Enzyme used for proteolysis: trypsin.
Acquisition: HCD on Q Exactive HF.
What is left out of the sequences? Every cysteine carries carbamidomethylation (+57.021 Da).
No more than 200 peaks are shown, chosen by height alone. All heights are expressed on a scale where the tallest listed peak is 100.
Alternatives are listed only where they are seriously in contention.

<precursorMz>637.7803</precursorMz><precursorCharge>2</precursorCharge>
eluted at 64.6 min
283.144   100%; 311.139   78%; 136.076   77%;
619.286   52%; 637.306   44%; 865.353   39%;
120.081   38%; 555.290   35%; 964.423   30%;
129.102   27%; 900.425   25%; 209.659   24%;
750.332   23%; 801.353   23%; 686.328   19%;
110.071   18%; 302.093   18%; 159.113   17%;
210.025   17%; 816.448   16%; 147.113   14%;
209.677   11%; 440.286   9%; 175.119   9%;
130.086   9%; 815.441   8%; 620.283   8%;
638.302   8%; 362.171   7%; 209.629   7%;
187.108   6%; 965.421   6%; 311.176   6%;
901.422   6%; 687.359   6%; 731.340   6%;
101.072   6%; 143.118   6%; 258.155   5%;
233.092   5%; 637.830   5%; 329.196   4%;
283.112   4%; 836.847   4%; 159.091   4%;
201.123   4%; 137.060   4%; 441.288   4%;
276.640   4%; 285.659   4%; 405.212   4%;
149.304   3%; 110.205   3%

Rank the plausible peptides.
1) YFVDMPAEM[+15.9949]R, 99%

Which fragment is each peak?
120.081 imm. F, 136.076 imm. Y, 175.119 y(1), 258.155 y(2)-CH4SO, 283.144 a(2), 311.139 b(2), 362.171 int(FVD), 555.290 y(5)-CH4SO, 619.286 y(5), 686.328 y(6)-CH4SO, 750.332 y(6), 801.353 y(7)-CH4SO, 865.353 y(7), 900.425 y(8)-CH4SO, 901.422 y(8)-CH4SO iso1, 964.423 y(8), 965.421 y(8) iso1

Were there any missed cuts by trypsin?
Missed sites: 0.

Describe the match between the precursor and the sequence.
Using the theoretical m/z of 637.7808, one obtains an error of -0.8 ppm.

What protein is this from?
ABC transporter G family member 35 (ABCG35, Q7PC86), residues 847 to 856; it is shared, with other genes numbering 3.

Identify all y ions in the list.
y1, y5, y6, y7 and y8.